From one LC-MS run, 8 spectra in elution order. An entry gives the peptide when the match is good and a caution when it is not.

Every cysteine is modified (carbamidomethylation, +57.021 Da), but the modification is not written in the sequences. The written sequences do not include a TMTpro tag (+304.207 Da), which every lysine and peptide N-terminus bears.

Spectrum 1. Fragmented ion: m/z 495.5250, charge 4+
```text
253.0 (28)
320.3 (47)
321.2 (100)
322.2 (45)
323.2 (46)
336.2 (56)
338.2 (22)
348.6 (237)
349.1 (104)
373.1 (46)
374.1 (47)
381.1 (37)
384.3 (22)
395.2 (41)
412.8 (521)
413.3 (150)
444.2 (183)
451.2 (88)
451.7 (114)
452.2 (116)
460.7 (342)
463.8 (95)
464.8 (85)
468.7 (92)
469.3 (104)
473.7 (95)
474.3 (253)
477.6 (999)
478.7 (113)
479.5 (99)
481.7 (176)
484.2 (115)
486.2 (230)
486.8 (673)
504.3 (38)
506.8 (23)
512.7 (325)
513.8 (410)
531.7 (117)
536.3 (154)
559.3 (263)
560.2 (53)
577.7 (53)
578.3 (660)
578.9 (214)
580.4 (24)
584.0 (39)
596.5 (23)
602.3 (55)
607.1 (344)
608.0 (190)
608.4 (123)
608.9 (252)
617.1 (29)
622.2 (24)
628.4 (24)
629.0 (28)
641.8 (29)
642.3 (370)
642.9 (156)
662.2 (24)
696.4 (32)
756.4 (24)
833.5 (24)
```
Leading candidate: KTTTDGAHDAPTR
Probability correct: 0.95
Other contenders: none close
Error: -1.0 ppm
Bonds covered: 6 of 12
Protein match: Uncharacterized protein (KY5_6334, A0A291QIE3)
Order taken from the database: K1-D5, P11-R13
Identified fragments: 578.3 [b5++], 412.8 [y8++], 642.3 [b7++], 607.1 [b6++], 512.7 [b9+++], 559.3 [y5], 348.6 [y6++], 444.2 [y4], 560.2 [y5 13C], 373.1 [y3], 696.4 [y6], 384.3 [y7++]

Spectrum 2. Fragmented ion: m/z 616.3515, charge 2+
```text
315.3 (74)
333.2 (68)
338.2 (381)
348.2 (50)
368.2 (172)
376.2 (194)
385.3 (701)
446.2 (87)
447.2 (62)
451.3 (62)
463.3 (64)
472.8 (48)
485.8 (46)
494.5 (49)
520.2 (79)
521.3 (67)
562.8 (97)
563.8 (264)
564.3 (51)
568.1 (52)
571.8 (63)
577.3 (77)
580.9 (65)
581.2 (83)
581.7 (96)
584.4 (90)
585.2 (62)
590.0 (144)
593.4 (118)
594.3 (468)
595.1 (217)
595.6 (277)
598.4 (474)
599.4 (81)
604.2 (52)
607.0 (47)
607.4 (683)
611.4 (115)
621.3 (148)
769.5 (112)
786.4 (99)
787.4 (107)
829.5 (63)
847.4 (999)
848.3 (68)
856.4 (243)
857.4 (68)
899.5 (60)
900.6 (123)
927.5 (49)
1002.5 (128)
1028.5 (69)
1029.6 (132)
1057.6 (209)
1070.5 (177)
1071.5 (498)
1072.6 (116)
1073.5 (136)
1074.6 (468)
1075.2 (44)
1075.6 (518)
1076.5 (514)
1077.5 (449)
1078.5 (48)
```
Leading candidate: ASGTPEPLR
Probability correct: 0.90
Other contenders: none close
Error: -0.7 ppm
Bonds covered: 6 of 8
Protein match: D-lactate dehydrogenase (cytochrome) (KY5_0520, A0A291Q206)
Order taken from the database: P5-E6, P7-L8
Identified fragments: 847.4 [b6], 385.3 [y3], 607.4 [precursor-H2O++], 594.3 [y5-NH3], 856.4 [y8], 595.1 [y5-NH3 13C], 1057.6 [b8], 376.2 [b1], 368.2 [y3-NH3], 621.3 [b4], 1029.6 [a8], 593.4 [y5-H2O or a4], 611.4 [y5], 769.5 [y7], 446.2 [b2-NH3], 520.2 [b3], 857.4 [y8 13C], 848.3 [b6 13C], 463.3 [b2], 829.5 [b6-H2O], 348.2 [a1], 927.5 [b7-NH3]

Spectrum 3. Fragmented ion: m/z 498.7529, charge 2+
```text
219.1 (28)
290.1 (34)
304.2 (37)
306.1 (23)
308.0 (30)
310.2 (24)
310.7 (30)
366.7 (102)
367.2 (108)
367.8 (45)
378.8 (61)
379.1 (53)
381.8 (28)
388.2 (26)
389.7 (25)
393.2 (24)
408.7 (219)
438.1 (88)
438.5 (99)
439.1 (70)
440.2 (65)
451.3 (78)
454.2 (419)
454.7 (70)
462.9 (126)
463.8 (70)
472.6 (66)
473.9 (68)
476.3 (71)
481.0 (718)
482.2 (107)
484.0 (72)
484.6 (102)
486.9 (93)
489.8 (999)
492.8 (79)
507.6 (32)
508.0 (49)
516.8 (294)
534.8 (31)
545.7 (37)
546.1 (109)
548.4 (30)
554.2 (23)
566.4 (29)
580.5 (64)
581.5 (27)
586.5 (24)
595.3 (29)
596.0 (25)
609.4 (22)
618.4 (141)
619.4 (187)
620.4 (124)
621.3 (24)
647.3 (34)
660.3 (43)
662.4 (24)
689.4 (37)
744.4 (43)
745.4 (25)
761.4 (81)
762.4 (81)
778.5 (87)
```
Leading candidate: unidentified

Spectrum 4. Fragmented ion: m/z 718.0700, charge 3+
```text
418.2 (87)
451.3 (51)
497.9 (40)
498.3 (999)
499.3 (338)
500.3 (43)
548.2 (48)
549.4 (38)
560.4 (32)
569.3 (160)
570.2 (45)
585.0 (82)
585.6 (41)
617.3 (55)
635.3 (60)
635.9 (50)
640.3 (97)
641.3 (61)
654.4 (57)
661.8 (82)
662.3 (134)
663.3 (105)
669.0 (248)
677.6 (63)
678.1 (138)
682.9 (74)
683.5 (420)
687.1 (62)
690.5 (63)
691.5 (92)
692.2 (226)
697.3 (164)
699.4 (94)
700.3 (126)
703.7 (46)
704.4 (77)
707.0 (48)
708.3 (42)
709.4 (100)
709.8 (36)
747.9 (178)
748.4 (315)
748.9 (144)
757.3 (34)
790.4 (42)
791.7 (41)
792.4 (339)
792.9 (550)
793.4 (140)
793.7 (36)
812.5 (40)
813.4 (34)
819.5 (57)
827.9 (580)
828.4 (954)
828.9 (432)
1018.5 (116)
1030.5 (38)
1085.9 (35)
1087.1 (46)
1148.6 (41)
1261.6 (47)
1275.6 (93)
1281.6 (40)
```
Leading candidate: AALPDPSLVTATAAAPPER
Probability correct: 0.80
Other contenders: none close
Identified fragments: 498.3 [y4], 828.4 [b15++], 792.9 [b14++], 499.3 [y4 13C], 748.4 [y15++], 747.9 [b13-H2O++], 569.3 [y5], 640.3 [y6], 661.8 [b11-H2O++], 585.0 [b9++], 570.2 [y5 13C], 812.5 [y8], 560.4 [b3]

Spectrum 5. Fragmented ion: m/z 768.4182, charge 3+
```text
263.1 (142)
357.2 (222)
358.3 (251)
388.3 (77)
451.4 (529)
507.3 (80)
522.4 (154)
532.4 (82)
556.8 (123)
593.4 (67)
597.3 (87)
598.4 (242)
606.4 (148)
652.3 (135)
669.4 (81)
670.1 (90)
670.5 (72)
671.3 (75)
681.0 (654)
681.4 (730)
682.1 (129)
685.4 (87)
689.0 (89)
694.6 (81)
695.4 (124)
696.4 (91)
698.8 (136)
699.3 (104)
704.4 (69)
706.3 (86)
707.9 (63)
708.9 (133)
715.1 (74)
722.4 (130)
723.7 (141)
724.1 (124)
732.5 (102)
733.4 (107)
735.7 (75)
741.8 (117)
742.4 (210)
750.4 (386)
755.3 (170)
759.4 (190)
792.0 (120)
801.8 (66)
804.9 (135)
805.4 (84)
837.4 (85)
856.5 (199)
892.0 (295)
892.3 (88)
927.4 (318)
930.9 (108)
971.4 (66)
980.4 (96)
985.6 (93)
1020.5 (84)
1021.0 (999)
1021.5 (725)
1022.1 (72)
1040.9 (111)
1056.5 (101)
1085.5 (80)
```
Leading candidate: not identified

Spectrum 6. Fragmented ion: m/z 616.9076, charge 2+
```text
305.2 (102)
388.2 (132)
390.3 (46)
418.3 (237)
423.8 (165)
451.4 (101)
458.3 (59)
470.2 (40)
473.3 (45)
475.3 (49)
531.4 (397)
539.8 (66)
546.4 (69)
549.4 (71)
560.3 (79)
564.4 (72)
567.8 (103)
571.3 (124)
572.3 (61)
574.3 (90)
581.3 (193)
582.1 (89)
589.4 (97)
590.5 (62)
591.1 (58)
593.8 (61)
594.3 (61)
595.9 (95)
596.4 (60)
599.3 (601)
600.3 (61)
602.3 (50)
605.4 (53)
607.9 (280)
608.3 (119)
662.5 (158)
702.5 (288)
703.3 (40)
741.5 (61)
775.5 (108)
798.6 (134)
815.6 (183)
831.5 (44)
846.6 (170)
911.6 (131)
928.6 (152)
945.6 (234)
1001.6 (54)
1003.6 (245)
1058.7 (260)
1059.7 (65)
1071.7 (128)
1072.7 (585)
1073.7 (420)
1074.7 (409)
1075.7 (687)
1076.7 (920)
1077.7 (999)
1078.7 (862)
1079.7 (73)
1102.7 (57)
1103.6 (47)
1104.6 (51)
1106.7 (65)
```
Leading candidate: unassigned

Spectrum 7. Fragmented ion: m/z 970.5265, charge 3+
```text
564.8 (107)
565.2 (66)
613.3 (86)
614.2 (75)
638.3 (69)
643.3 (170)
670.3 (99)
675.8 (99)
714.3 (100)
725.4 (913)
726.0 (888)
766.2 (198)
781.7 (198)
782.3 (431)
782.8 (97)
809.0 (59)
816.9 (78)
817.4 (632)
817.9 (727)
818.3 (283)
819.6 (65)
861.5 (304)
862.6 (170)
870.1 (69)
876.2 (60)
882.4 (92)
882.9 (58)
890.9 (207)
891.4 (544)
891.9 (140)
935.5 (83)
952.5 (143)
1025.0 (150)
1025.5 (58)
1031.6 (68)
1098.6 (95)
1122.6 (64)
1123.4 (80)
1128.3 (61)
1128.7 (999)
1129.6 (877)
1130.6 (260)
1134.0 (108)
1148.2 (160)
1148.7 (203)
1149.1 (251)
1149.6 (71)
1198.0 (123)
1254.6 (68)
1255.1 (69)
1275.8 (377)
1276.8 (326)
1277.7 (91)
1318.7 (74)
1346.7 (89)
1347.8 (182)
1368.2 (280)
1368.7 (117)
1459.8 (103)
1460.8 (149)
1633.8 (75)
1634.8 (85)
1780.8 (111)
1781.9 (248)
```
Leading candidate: none found

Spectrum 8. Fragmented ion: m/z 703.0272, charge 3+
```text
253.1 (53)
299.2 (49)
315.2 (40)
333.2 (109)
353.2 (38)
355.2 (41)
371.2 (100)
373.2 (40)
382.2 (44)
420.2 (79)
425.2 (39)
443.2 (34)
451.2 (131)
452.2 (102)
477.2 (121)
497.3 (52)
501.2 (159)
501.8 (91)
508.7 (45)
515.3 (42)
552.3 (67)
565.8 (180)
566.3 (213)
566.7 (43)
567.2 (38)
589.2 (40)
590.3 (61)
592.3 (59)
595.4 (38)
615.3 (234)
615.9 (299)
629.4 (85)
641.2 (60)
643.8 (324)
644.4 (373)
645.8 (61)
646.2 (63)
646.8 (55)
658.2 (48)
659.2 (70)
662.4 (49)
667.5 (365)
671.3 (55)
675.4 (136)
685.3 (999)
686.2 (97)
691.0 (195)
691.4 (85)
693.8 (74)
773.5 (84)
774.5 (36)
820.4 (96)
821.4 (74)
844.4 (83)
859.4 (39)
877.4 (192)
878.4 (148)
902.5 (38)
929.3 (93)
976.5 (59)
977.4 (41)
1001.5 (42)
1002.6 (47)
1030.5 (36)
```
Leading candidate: unidentified

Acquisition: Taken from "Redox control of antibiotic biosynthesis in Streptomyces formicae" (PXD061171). Taxon: Streptomyces formicae. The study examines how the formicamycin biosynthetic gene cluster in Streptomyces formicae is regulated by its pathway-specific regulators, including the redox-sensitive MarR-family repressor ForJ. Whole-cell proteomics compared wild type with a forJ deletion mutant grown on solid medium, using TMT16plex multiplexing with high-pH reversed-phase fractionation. The sample: material: whole-cell biomass; medium: SFM agar; time: 5 days growth. Enzyme: trypsin. Tandem mass spectra were obtained on Orbitrap Eclipse by means of CID fragmentation. The fragment scans are low resolution (about ±0.5 m/z).